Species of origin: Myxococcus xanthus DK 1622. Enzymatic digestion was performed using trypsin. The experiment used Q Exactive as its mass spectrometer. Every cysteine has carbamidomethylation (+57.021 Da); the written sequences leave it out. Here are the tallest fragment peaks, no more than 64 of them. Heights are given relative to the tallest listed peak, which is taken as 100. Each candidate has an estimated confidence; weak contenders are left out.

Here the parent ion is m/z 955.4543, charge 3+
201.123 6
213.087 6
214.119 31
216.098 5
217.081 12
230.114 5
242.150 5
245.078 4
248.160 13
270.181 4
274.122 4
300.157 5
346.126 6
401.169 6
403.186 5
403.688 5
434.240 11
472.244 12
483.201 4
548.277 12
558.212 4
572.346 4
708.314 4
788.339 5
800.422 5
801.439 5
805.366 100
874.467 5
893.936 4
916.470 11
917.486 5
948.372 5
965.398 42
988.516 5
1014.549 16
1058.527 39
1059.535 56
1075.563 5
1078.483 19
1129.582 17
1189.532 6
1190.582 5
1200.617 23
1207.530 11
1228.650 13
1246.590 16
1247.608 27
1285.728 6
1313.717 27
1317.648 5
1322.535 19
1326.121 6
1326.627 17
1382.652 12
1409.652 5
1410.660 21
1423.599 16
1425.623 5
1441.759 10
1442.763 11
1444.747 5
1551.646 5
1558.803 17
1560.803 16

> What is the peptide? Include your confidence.
1) NVSETIRTLDALQTDELCPCNWTK, 99%

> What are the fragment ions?
805.366 y6 | 965.398 y7 | 214.119 b2 | 1313.717 b12 | 1200.617 b11 | 1322.535 y10 | 1078.483 y8 | 1326.627 y22(2+) M+1 | 1129.582 b10 | 1423.599 y11 | 1014.549 b9 | 248.160 y2 | 217.081 internal-SE | 548.277 y4 | 434.240 y3 | 1442.763 b13 M+1 | 1207.530 y9 | 1441.759 b13 | 346.126 internal-TDE | 1326.121 y22(2+) | 1189.532 y9-18 | 300.157 internal-LDA | 242.150 internal-LQ | 403.186 y6(2+) | 1551.646 y12 | 230.114 internal-QT | 788.339 y6-17 | 800.422 b7 | 948.372 y7-17 | 483.201 y7(2+) | 893.936 b16(2+) | 274.122 internal-LC | 708.314 y5 | 245.078 internal-DE | 558.212 internal-PCNW

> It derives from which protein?
Alkyl hydroperoxide reductase C (ahpC, Q1DC07), residues 148 to 171.

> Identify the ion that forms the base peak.
The annotation at m/z 805.366 is y6, which stands for the last 6 residues (PCNWTK), charge 1+.